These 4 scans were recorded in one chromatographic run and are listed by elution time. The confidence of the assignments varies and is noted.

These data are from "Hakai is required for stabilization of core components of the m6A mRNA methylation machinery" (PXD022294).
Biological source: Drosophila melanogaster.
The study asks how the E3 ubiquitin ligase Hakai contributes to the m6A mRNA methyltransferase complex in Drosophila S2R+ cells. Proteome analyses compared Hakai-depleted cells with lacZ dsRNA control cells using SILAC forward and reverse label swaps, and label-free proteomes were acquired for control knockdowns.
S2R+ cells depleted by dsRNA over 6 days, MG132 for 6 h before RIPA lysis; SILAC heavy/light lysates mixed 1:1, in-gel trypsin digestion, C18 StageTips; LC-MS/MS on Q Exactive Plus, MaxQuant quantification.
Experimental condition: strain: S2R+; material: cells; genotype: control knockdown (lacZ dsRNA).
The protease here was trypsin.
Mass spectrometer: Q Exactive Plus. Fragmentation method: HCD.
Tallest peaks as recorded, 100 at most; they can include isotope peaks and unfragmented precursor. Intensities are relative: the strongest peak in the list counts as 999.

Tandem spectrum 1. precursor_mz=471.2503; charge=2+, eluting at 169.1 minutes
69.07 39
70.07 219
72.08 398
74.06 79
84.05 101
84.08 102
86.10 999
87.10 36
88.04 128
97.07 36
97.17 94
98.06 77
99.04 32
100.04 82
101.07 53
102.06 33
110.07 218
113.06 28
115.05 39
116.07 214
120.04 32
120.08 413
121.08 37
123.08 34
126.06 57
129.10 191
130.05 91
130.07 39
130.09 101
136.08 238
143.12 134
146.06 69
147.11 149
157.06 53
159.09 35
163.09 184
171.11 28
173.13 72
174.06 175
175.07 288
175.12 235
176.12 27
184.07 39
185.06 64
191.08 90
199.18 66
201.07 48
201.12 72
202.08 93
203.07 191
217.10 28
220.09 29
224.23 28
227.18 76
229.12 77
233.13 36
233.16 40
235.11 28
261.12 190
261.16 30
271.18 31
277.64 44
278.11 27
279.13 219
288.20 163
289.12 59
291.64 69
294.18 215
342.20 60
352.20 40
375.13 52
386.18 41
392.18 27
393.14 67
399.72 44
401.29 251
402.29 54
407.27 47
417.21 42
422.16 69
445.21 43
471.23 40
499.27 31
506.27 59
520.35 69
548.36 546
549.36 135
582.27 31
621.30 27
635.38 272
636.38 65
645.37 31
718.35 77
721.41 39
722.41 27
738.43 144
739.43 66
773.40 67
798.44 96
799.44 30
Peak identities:
- imm T, 74.06
- imm K-NH3, 84.08
- imm L/I, 86.10
- imm L/I 13C, 87.10
- imm D, 88.04
- a(1), 116.07
- imm F, 120.08
- imm F 13C, 121.08
- y(1)-H2O, 129.10
- y(1)-NH3, 130.09
- imm Y, 136.08
- y(1), 147.11
- a(2), 279.13
- b(2)-H2O, 289.12
- y(2), 294.18
- internal DLL, 342.20
- internal YDL, 392.18
- y(6)++, 399.72
- y(3), 407.27
- b(3), 422.16
- y(4), 520.35
- y(5), 635.38
- y(5) 13C, 636.38
- y(6), 798.44
- y(6) 13C, 799.44
Assignment: (ac)-TYDLLFK
Est. probability: 75%

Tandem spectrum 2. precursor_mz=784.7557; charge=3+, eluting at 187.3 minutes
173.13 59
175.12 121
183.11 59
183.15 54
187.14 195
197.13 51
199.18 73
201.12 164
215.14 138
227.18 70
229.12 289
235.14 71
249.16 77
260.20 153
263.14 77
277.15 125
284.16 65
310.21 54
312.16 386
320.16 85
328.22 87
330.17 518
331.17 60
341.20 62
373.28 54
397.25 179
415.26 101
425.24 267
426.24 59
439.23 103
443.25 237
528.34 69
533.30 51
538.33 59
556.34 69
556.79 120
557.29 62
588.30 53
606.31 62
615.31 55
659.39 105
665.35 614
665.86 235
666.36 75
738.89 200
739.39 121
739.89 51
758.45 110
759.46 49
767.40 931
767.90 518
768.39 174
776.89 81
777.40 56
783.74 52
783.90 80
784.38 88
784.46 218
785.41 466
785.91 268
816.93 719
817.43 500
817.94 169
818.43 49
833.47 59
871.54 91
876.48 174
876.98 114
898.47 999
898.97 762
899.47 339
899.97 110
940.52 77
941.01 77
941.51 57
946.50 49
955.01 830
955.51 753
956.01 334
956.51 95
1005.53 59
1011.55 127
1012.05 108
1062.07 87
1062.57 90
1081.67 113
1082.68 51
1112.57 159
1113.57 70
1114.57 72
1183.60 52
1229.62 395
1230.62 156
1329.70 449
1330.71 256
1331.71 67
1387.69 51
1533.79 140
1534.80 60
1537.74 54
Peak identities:
- y(3)++, 187.14
- internal TI-H2O, 197.13
- internal IL-CO, 199.18
- a(2), 201.12
- internal TI, 215.14
- internal IL, 227.18
- b(2), 229.12
- internal YV-CO, 235.14
- internal LY-CO, 249.16
- y(2), 260.20
- internal YV, 263.14
- internal LY, 277.15
- internal TIL-H2O, 310.21
- b(3)-H2O, 312.16
- internal YVG, 320.16
- internal TIL, 328.22
- b(3), 330.17
- b(3) 13C, 331.17
- y(3), 373.28
- a(4), 415.26
- b(4)-H2O, 425.24
- b(4)-H2O 13C, 426.24
- b(4), 443.25
- a(5), 528.34
- b(5)-H2O, 538.33
- b(5), 556.34
- y(11)++, 665.35
- y(11)++ 13C, 665.86
- y(11)++ 13C2, 666.36
- y(12)++, 738.89
- y(12)++ 13C, 739.39
- y(12)++ 13C2, 739.89
- y(13)++, 767.40
- y(13)++ 13C, 767.90
- y(14)++, 816.93
- y(14)++ 13C, 817.43
- y(14)++ 13C2, 817.94
- y(14)++ 13C3, 818.43
- y(15)++, 898.47
- y(15)++ 13C, 898.97
- y(15)++ 13C2, 899.47
- y(15)++ 13C3, 899.97
- y(16)++, 955.01
- y(16)++ 13C, 955.51
- y(16)++ 13C2, 956.01
- y(16)++ 13C3, 956.51
- y(17)++, 1011.55
- y(17)++ 13C, 1012.05
- y(18)++, 1062.07
- y(18)++ 13C, 1062.57
- y(11), 1329.70
- y(11) 13C, 1330.71
- y(11) 13C2, 1331.71
- y(13), 1533.79
- y(13) 13C, 1534.80
Assignment: LDTILYVGFPEQSERTEILK selected as M+1
Est. probability: 99%
Mods: none
Monoisotopic mass: 2350.2420 Da
Matched intensity: 74%

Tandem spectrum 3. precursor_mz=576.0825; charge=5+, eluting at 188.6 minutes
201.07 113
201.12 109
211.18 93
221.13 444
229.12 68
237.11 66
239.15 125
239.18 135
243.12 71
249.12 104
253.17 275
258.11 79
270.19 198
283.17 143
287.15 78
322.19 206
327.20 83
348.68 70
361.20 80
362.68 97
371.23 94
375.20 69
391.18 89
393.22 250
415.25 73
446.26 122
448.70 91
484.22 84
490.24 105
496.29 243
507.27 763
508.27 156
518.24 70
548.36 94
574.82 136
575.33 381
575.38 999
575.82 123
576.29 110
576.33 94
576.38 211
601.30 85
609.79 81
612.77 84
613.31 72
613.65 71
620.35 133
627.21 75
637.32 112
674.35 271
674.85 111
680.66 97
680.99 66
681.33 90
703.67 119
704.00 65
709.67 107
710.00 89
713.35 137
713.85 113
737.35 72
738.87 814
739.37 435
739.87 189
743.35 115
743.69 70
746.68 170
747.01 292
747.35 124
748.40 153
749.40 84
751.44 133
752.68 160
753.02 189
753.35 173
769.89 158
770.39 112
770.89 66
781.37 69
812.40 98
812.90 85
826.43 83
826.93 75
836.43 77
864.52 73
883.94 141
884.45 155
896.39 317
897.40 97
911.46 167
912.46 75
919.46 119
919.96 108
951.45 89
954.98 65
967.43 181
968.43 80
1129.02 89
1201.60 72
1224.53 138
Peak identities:
- internal IS, 201.12
- internal DL, 229.12
- b(2)-NH3, 253.17
- internal DAA, 258.11
- b(2), 270.19
- y(2), 322.19
- b(5)++, 362.68
- y(6)++, 375.20
- b(6)++, 391.18
- y(3), 393.22
- b(7)++, 448.70
- b(8)++, 484.22
- y(4)-NH3, 490.24
- b(4), 496.29
- y(4), 507.27
- y(4) 13C, 508.27
- y(10)++, 601.30
- b(11)++, 612.77
- y(16)+++, 613.31
- y(16)+++ 13C, 613.65
- y(5), 620.35
- internal PEC(nem)GD, 627.21
- b(18)+++, 680.66
- b(18)+++ 13C, 680.99
- b(18)+++ 13C2, 681.33
- b(19)+++, 709.67
- b(19)+++ 13C, 710.00
- y(12)++, 713.35
- y(12)++ 13C, 713.85
- b(20)+++, 752.68
- b(20)+++ 13C, 753.02
- b(20)+++ 13C2, 753.35
- y(13)++, 769.89
- y(13)++ 13C, 770.39
- y(13)++ 13C2, 770.89
- b(6), 781.37
- y(14)++, 826.43
- y(14)++ 13C, 826.93
- y(7), 836.43
- y(15)++, 883.94
- y(15)++ 13C, 884.45
- b(7), 896.39
- b(7) 13C, 897.40
- y(16)++, 919.46
- y(16)++ 13C, 919.96
- y(8), 951.45
- y(17)++, 954.98
- b(8), 967.43
- b(8) 13C, 968.43
- y(10), 1201.60
- b(11), 1224.53
Assignment: IRPEC(nem)GDAAADLISHHIDSEINAFR selected as M+1
Est. probability: 99%
Mods: N-ethylmaleimide on C5
Monoisotopic mass: 2874.3719 Da
Matched intensity: 46%

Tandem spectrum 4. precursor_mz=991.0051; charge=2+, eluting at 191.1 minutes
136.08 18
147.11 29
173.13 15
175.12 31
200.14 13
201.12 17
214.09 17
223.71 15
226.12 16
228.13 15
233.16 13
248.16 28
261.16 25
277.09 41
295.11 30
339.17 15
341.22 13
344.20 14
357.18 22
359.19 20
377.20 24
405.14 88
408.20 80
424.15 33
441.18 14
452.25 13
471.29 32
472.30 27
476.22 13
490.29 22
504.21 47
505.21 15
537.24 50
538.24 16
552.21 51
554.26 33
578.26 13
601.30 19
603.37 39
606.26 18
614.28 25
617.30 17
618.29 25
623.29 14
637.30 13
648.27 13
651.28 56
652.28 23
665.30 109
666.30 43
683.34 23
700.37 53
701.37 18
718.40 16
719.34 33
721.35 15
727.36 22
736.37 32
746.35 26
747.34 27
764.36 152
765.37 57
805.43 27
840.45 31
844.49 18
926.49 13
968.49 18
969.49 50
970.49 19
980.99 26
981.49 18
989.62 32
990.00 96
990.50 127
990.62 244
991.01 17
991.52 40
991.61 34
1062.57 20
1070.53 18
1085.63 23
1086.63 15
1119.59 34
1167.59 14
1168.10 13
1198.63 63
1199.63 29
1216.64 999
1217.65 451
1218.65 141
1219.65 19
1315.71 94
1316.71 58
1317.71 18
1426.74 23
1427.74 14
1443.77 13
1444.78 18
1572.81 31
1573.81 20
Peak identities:
- y(1), 147.11
- internal SL-CO, 173.13
- internal QV-CO, 200.14
- internal SL, 201.12
- internal QV, 228.13
- a(2), 233.16
- y(2), 248.16
- b(2), 261.16
- internal M(ox)E, 277.09
- internal FM(ox), 295.11
- internal EQV-H2O, 339.17
- b(3)-CH4SO, 344.20
- internal EQV, 357.18
- y(3)-H2O, 359.19
- y(3), 377.20
- internal M(ox)EQ, 405.14
- b(3), 408.20
- internal FM(ox)E, 424.15
- y(4), 490.29
- internal M(ox)EQV, 504.21
- internal M(ox)EQV 13C, 505.21
- b(4), 537.24
- b(4) 13C, 538.24
- internal FM(ox)EQ, 552.21
- b(5)-CH4SO, 601.30
- y(5), 603.37
- a(5), 637.30
- b(5)-NH3, 648.27
- b(5), 665.30
- b(5) 13C, 666.30
- b(6)-CH4SO, 700.37
- b(6)-CH4SO 13C, 701.37
- y(6), 718.40
- a(6), 736.37
- b(6)-H2O, 746.35
- b(6)-NH3, 747.34
- b(6), 764.36
- b(6) 13C, 765.37
- y(7), 805.43
- precursor++, 990.50
- precursor++ 13C, 991.01
- y(10), 1062.57
- y(11), 1119.59
- y(12)-H2O, 1198.63
- y(12)-H2O 13C, 1199.63
- y(12), 1216.64
- y(12) 13C, 1217.65
- y(12) 13C2, 1218.65
- y(12) 13C3, 1219.65
- y(13), 1315.71
- y(13) 13C, 1316.71
- y(13) 13C2, 1317.71
- y(14)-NH3, 1426.74
- y(14)-NH3 13C, 1427.74
- y(14), 1443.77
- y(14) 13C, 1444.78
- y(15), 1572.81
- y(15) 13C, 1573.81
Assignment: IFM(ox)EQVPGGSLSDLLETK selected as M+1
Est. probability: 99%
Mods: oxidation on M3
Monoisotopic mass: 1978.9921 Da
Matched intensity: 74%